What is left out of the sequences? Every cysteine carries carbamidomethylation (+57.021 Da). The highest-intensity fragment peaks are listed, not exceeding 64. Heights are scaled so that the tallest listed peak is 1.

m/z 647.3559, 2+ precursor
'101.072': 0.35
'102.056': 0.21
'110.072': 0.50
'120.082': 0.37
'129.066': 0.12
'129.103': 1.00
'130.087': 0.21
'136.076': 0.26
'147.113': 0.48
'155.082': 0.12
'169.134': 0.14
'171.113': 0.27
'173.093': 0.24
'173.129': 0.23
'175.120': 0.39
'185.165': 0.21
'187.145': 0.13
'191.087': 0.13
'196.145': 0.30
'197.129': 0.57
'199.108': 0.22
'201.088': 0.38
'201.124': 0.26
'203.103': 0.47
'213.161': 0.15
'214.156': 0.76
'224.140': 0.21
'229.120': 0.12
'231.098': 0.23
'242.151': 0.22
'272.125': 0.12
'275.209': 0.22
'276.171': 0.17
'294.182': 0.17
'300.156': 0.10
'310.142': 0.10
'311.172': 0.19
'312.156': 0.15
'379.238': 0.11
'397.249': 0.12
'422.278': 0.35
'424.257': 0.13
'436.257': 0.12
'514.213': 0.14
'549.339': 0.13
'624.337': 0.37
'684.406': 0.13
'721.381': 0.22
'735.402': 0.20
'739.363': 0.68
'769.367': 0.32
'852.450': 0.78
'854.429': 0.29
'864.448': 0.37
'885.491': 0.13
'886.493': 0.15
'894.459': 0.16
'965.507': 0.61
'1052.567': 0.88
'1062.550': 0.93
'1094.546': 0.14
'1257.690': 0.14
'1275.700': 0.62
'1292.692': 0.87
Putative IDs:
1. QLSLLDSDFKK | almost certain
Chemical formula: C58H96N14O19
Theoretical neutral mass: 1292.6976 Da
Error: -0.3 ppm
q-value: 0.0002
Protein's organism: Streptomyces rimosus
Residues the ladder does not order: Q1-L2, S3-L4, S7-D8
Annotated peaks: y_1-H2O (129.103), y_9 (1052.567), y_7 (852.450), a_2 (214.156), y_6 (739.363), y_1 (147.113), y_5 (624.337), imm(F) (120.082), a_1 (101.072), y_3 (422.278), b_8-H2O (854.429), b_2 (242.151), y_2 (275.209), y_1-NH3 (130.087), b_2-H2O (224.140), b_3-H2O (311.172), b_3-NH3 (312.156), b_4-H2O (424.257)

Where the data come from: Taxonomy: Streptomyces rimosus subsp. rimosus. Recorded for this sample: material: cells. Proteolysis: trypsin. Spectra were acquired on Q Exactive HF. Note that fragments of known charge are reported as if singly charged.